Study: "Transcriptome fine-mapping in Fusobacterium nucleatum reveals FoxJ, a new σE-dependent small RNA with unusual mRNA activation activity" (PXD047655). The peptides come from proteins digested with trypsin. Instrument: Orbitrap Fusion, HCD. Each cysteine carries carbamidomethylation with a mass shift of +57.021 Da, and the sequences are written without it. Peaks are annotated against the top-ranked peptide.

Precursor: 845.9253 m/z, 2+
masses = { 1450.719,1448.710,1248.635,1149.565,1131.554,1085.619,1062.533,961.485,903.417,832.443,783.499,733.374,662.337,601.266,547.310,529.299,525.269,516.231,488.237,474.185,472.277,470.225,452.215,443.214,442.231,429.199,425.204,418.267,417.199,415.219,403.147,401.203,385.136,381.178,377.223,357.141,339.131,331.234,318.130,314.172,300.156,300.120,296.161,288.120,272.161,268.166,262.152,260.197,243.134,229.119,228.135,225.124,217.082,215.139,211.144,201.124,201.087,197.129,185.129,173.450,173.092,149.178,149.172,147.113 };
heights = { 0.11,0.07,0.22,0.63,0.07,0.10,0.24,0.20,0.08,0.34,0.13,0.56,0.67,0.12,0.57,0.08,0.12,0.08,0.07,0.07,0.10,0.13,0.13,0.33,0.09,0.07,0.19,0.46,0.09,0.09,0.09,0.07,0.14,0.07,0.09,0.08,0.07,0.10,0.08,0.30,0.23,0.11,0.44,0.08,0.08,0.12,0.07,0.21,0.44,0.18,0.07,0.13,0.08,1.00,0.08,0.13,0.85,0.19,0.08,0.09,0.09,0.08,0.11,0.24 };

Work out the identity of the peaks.
147.11 (y1), 173.09 (int(AE-CO)), 185.13 (int(IA)), 201.09 (int(AE)), 201.12 (int(EV-CO)), 215.14 (a2), 217.08 (int(ES)), 225.12 (b2-H2O), 229.12 (int(EV)), 243.13 (b2), 260.20 (y2), 272.16 (int(SAI)), 288.12 (int(ESA)), 296.16 (b3-H2O), 300.12 (int(STE-H2O)), 300.16 (int(AEV)), 314.17 (b3), 318.13 (int(STE)), 331.23 (y3), 401.20 (int(TEVA)), 403.15 (int(AN[Deamidated]ES)), 415.22 (a4), 417.20 (int(EVST)), 418.27 (y4), 425.20 (b4-H2O), 443.21 (b4), 529.30 (y5-H2O), 547.31 (y5), 662.34 (y6), 733.37 (y7), 832.44 (y8), 961.49 (y9), 1062.53 (y10), 1131.55 (y11-H2O), 1149.57 (y11), 1248.64 (y12), 1448.71 (y14)

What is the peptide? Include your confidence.
EIAEVSTEVAN[Deamidated]ESAIK
Match probability: 99%
Competing matches: none close

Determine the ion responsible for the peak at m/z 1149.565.
m/z 1149.565 is identified as y11, representing the last 11 residues (STEVANESAIK), charge 1+.

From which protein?
Electron transfer flavoprotein subunit beta (etfB, D5REL2), residues 206 to 221.